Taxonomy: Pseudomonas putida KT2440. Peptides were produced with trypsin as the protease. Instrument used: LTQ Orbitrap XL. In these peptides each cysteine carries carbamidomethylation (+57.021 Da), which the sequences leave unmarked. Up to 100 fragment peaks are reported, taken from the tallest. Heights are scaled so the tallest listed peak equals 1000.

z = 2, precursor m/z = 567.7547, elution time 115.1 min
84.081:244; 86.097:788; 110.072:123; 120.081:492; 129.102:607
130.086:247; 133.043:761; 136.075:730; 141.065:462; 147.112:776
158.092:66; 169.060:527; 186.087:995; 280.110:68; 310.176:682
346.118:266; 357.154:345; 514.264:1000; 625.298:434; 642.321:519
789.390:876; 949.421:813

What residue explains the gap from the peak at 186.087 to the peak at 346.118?
A gap of 160.031 fits cysteine (C) with carbamidomethylation, residue mass 160.031.

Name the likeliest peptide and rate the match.
ANCFQGFYK - 99%

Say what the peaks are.
y1 = 147.11; y2 = 310.18; y4 = 514.26; y5 = 642.32; y6 = 789.39; y7 = 949.42; b2 = 186.09; b3 = 346.12; y1-H2O = 129.10; y1-NH3 = 130.09; y5-NH3 = 625.30; b2-NH3 = 169.06; a2 = 158.09; imm(K-NH3) = 84.08; imm(F) = 120.08; imm(C(cam)) = 133.04; imm(Y) = 136.08

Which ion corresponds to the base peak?
At m/z 514.264 the ion is y4, which denotes the last 4 residues (GFYK), charge 1+.

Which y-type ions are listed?
y1, y2, y4, y5, y6 and y7.

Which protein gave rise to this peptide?
ADP-ribose pyrophosphatase (nudF, Q88DA8), residues 22 to 30.